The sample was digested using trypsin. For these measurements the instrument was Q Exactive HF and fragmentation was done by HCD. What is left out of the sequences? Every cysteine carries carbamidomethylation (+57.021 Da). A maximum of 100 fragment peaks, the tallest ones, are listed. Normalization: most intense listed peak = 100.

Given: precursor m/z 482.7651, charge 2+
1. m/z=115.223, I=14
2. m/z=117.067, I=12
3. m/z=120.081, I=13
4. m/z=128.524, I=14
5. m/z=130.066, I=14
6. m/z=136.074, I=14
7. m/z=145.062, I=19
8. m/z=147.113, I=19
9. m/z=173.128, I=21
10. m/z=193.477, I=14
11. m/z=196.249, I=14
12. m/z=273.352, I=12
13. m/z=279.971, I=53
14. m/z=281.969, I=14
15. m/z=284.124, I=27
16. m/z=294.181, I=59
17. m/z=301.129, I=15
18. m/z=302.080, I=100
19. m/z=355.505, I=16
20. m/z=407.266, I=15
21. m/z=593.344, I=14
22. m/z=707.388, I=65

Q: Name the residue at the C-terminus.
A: Lysine (K).

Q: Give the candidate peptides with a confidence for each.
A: GSINWLFK
Match probability: 99%

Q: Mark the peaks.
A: {"y5": 707.388, "y2": 294.181, "b2": 145.062, "y1": 147.113, "y3": 407.266, "y4": 593.344, "immonium F": 120.081, "a2": 117.067}

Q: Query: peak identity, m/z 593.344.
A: The peak at m/z 593.344 comes from y4, that is, the last 4 residues (WLFK), charge 1+.

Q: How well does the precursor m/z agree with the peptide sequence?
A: m/z calculated: 482.7662. Resulting error: -2.2 ppm.

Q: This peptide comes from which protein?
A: Glycosyl transferase (BSQ49_04035, A0A3S6QN93, Liquorilactobacillus hordei), residues 139 to 146.